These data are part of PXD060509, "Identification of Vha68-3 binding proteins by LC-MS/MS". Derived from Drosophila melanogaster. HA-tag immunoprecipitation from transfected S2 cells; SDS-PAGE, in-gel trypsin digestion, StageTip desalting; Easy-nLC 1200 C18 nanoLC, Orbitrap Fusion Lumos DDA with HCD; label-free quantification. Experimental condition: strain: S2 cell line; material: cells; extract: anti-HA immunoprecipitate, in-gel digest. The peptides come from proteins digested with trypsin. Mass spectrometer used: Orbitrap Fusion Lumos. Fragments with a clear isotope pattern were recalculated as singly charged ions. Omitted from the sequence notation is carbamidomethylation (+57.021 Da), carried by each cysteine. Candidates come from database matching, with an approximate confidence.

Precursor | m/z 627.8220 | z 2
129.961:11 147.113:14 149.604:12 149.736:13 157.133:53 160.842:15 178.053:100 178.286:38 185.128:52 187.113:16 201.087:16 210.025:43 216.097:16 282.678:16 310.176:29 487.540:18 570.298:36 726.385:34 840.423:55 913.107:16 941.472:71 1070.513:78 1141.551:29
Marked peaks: 147.113 [y1 +K]; 310.176 [y2 +Y]; 726.385 [y6]; 840.423 [y7 +N]; 941.472 [y8 +T]; 1070.513 [y9 +E]; 1141.551 [y10 +A]; 185.128 [b2 +LA]; 157.133 [a2]; 201.087 [int(AE)]; 216.097 [int(TN)]
Suggested sequence: LAETNVGPYYK 0.99
Molecular formula: C58H87N13O18
Mass error: +0.2 ppm
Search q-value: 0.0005
Protein match: N-alpha-acetyltransferase 40 (Naa40, Q9VAI4)
Location: 63-73
Species: Drosophila melanogaster
Measured neutral mass: 1253.629 Da